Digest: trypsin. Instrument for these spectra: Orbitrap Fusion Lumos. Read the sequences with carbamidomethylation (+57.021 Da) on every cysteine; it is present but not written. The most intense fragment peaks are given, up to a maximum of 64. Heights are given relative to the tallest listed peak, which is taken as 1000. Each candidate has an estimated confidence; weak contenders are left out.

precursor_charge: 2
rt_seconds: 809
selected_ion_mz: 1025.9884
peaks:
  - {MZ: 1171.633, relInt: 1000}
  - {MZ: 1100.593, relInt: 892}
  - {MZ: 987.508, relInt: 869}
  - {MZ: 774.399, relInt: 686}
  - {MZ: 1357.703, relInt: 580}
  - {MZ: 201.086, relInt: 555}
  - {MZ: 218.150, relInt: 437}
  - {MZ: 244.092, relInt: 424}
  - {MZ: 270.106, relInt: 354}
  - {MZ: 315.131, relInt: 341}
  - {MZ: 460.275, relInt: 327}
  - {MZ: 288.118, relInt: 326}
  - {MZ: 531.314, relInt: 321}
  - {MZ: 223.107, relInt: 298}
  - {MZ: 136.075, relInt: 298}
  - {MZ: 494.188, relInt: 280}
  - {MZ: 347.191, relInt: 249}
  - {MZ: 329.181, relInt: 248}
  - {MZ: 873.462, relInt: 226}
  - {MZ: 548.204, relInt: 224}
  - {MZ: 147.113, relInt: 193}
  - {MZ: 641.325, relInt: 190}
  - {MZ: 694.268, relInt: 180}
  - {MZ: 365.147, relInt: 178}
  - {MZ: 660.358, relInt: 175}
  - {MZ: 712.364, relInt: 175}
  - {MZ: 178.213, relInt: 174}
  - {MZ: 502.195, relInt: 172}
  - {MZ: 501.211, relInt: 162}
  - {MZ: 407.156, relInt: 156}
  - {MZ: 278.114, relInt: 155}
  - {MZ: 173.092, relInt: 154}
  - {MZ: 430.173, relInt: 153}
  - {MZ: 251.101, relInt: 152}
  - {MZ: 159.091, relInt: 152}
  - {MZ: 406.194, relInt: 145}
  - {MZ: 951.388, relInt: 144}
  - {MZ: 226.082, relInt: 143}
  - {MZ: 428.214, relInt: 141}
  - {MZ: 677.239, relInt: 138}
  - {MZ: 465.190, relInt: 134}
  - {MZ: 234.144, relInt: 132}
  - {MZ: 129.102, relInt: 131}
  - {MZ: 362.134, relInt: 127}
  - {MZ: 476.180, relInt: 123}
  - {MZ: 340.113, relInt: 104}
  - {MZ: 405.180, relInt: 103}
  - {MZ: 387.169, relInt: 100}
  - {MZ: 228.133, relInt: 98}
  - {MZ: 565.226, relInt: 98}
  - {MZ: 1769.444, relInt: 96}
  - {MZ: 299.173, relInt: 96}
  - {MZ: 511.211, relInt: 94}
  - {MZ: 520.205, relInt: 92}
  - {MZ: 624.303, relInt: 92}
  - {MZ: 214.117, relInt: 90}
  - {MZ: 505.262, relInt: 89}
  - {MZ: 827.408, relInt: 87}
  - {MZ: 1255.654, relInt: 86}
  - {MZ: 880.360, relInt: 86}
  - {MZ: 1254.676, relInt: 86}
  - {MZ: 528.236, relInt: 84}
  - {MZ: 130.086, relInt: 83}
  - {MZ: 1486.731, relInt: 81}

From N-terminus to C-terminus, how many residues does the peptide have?
It contains 18 residues.

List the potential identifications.
AESYNEWALNVNEALEAK
ID confidence: 0.99

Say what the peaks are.
* 129.102 = y1-H2O+
* 130.086 = y1-NH3+
* 136.075 = immonium Y
* 147.113 = y1+
* 159.091 = immonium W
* 173.092 = a2+
* 201.086 = b2+
* 214.117 = NV internal
* 218.150 = y2+
* 223.107 = SY-CO internal
* 226.082 = NE-H2O internal
* 228.133 = LN internal
* 244.092 = NE internal
* 251.101 = SY internal
* 270.106 = b3-H2O+
* 278.114 = YN internal
* 288.118 = b3+
* 299.173 = ALN internal
* 315.131 = NEA internal
* 329.181 = y3-H2O+
* 347.191 = y3+
* 365.147 = SYN internal
* 387.169 = EWA internal
* 407.156 = YNE internal
* 428.214 = NEAL internal
* 430.173 = NEW internal
* 460.275 = y4+
* 494.188 = ESYN internal
* 501.211 = NEWA internal
* 531.314 = y5+
* 548.204 = b5-NH3+
* 565.226 = b5+
* 660.358 = y6+
* 677.239 = b6-NH3+
* 694.268 = b6+
* 774.399 = y7+
* 873.462 = y8+
* 880.360 = b7+
* 951.388 = b8+
* 987.508 = y9+
* 1100.593 = y10+
* 1171.633 = y11+
* 1357.703 = y12+
* 1486.731 = y13+